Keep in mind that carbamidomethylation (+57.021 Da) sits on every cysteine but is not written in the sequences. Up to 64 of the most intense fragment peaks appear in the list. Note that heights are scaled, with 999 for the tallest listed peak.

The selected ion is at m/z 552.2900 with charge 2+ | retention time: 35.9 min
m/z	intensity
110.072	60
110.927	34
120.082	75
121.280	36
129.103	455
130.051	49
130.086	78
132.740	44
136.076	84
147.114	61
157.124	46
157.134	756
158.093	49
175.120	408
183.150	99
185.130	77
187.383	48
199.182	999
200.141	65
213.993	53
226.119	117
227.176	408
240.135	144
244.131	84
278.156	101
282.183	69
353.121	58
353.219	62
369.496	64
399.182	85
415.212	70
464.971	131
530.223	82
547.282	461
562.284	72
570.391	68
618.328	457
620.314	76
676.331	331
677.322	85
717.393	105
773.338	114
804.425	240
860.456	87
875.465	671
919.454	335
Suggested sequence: ALDKNFHMK
Confidence in the match: 0.99
Other candidates: none close
Modified residues: none | Elemental formula: C49H78N14O13S | Monoisotopic mass: 1102.5593 Da | Precursor mass error: +5.5 ppm | Cleavages seen: 7 of 8 | Protein's organism: Homo sapiens | Measured neutral mass: 1102.565 Da
Identified fragments:
147.114: y1 +K
278.156: y2 +M
415.212: y3 +H
562.284: y4 +F
676.331: y5 +N
804.425: y6 +K
919.454: y7 +D
185.130: b2 +AL
129.103: y1-H2O
130.086: y1-NH3
157.134: a2
399.182: NFH internal
530.223: NFHM internal
110.072: imm H
120.082: imm F

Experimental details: The sample comes from Homo sapiens. Peptides were fragmented with HCD.